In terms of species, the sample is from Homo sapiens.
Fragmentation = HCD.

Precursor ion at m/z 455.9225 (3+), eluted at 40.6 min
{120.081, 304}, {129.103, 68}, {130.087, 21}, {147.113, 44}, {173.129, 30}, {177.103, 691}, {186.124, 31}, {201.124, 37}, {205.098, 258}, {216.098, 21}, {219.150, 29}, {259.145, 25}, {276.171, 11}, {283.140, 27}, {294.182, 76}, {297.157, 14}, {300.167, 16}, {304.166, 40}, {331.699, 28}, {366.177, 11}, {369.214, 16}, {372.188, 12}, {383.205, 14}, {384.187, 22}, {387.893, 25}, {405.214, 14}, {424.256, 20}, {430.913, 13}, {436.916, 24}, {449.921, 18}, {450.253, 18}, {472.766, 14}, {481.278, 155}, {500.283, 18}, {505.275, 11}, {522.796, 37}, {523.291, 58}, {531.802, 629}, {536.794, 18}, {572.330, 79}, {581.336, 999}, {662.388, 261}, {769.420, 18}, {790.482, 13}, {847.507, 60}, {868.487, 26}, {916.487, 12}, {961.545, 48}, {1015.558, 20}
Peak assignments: y1 at 147.11, y2 at 294.18, y6 at 662.39, y6^2 at 331.70, y7 at 790.48, y8 at 847.51, y8^2 at 424.26, y9 at 961.55, y9^2 at 481.28, y10^2 at 531.80, y11^2 at 581.34, y11^3 at 387.89, y12^3 at 436.92, b2 at 205.10, b3 at 304.17, b4 at 405.21, b11^2 at 536.79, y1-H2O at 129.10, y1-NH3 at 130.09, y9-NH3^2 at 472.77, y10-H2O^2 at 522.80, y10-NH3^2 at 523.29, y11-H2O^2 at 572.33, a2 at 177.10, a3 at 276.17, precursor-H2O^3 at 449.92, int VT-CO at 173.13, int GK at 186.12, int VT at 201.12, int TN at 216.10, int NGK at 300.17, int PSAI at 369.21, int VTNG at 372.19, imm F at 120.08, precursor-H2O^3+i at 450.25
ID: GFVTNGKPSAIFK [confident, 99%]
Precursor mass error: +0.3 ppm
Explained intensity: 94%
Source protein: Protein Hikeshi (HIKESHI, Q53FT3)
Organism: Homo sapiens
Measured neutral mass: 1364.746 Da
Order not shown by the fragments: P8-I11